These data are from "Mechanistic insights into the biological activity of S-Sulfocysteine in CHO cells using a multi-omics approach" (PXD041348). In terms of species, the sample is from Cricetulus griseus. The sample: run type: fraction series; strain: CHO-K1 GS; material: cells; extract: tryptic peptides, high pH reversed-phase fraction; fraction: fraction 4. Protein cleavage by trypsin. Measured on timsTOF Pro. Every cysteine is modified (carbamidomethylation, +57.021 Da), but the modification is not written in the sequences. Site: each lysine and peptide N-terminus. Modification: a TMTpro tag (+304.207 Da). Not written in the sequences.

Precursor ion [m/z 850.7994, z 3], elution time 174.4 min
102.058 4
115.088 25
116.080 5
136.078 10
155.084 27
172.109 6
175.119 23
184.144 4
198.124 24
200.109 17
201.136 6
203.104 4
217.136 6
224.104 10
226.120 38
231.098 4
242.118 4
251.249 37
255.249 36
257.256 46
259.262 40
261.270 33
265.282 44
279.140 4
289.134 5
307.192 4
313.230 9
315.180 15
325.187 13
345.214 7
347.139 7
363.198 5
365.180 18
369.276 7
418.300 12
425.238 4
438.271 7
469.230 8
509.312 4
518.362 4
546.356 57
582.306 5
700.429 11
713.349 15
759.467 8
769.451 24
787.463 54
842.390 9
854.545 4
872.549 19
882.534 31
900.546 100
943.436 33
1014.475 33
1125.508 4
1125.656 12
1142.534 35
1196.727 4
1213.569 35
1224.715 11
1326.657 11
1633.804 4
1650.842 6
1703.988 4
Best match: LQPGSLPQVLAQATEMLYMR
Probability correct: 99%
Not ruled out: nothing close
Elemental formula: C107[13C]7H189N27[15N]2O32S2 | Calculated monoisotopic mass: 2549.3670 Da | Error: +3.7 ppm | Intensity explained: 60% | From protein: Nuclear cap-binding protein subunit 1 (Ncbp1, A0A8C2MCE4) | Position in protein: 383-402 | Protein's organism: Cricetulus griseus | Order not shown by the fragments: P3-G4, P7-Q8, L17-M19
Explained peaks: 175.119 -> y1, 582.306 -> y4, 713.349 -> y5, 842.390 -> y6, 943.436 -> y7, 1014.475 -> y8, 1142.534 -> y9, 1213.569 -> y10, 1326.657 -> y11, 1650.842 -> y14, 418.300 -> b1, 546.356 -> b2, 700.429 -> b4, 787.463 -> b5, 900.546 -> b6, 1125.656 -> b8, 1224.715 -> b9, 289.134 -> y2-NH3, 1125.508 -> y9-NH3, 1633.804 -> y14-NH3, 769.451 -> b5-H2O, 882.534 -> b6-H2O, 518.362 -> a2, 759.467 -> a5, 872.549 -> a6, 1196.727 -> a9, 198.124 -> int(QP-CO), 203.104 -> int(TE-CO), 226.120 -> int(QP), 231.098 -> int(TE), 325.187 -> int(PQV), 438.271 -> int(LPQV), 509.312 -> int(PQVLA), 136.078 -> Imm-Y